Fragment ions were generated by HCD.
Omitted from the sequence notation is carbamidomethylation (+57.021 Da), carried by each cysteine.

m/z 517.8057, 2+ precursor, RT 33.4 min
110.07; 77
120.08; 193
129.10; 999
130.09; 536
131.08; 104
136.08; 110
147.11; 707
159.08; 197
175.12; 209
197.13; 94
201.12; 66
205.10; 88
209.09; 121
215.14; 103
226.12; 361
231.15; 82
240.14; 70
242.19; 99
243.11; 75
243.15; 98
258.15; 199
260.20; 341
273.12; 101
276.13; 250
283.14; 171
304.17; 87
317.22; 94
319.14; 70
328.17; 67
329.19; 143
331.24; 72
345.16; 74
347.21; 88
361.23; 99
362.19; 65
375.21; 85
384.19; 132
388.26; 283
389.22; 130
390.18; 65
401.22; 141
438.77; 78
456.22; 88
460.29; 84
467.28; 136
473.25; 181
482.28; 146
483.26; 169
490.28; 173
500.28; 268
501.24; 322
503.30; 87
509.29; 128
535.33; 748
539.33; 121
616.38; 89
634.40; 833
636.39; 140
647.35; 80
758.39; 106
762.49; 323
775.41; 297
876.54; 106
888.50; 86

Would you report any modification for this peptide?
Nope.

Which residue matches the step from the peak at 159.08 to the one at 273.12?
Observed 114.04, residue mass 114.04, matched to asparagine (N).

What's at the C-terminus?
Lysine, written K.

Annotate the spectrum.
ion	m/z
y1 +K	147.11
y2 +L	260.20
y3 +A	331.24
y4 +G	388.26
y5 +F	535.33
y6 +V	634.40
y7 +K	762.49
y8 +N	876.54
y8^2	438.77
y9^2 +G	467.28
b2 +TG	159.08
b3 +N	273.12
b4 +K	401.22
b5 +V	500.28
b6 +F	647.35
b8 +GA	775.41
b9 +L	888.50
y1-H2O	129.10
y1-NH3	130.09
y2-H2O	242.19
b4-NH3	384.19
b5-H2O	482.28
b5-NH3	483.26
b8-NH3	758.39
a2	131.08
prec-NH3^2	509.29
int. FG	205.10
int. NK	243.15
int. FGA	276.13
int. VFG	304.17
int. VFGA	375.21
int. FGAL	389.22
immonium F	120.08

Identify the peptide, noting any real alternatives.
1. TGNKVFGALK 0.99

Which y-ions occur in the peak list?
y1, y2, y3, y4, y5, y6, y7, y8 and y9.

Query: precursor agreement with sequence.
The theoretical value, m/z 517.8033, yields a relative error of +4.7 ppm.